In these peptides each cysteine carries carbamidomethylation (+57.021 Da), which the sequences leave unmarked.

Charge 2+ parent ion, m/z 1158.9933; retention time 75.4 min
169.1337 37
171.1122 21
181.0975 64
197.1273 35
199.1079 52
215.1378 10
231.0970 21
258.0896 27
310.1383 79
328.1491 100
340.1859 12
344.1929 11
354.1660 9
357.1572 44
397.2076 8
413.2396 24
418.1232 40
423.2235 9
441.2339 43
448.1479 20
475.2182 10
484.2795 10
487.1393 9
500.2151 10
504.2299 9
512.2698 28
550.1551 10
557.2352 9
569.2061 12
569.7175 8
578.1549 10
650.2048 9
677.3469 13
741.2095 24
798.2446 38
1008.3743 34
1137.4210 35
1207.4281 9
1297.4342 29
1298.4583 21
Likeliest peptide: CPCCYGPLECPVFPTELAF
Posterior probability: 0.99
Not ruled out: none
Modified residues: only the fixed ones | Monoisotopic mass: 2315.9724 Da | Matched intensity: 60% | Bonds covered: 9 of 18 | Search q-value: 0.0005 | Taxon: Homo sapiens | Measured neutral mass: 2315.972 Da | Order not fixed by the main ion series: C1-P2, P7-L8, P11-F13, P14-F19
Assigned peaks: 258.0896 = b2 | 310.1383 = internal PTE-H2O | 328.1491 = internal PTE | 340.1859 = internal PLE | 357.1572 = internal CPV | 397.2076 = internal GPLE | 418.1232 = b3 | 441.2339 = internal PTEL | 475.2182 = internal FPTE | 500.2151 = internal PLEC | 504.2299 = internal CPVF | 512.2698 = internal PTELA | 550.1551 = a4 | 578.1549 = b4 | 677.3469 = y6 | 741.2095 = b5 | 798.2446 = b6 | 1008.3743 = b8 | 1137.4210 = b9 | 1297.4342 = b10

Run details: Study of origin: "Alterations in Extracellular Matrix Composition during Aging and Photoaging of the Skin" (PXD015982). Derived from Homo sapiens. The sample: material: skin, forearm (sun-exposed). Protease used: trypsin. Acquisition was done on LTQ Orbitrap Velos.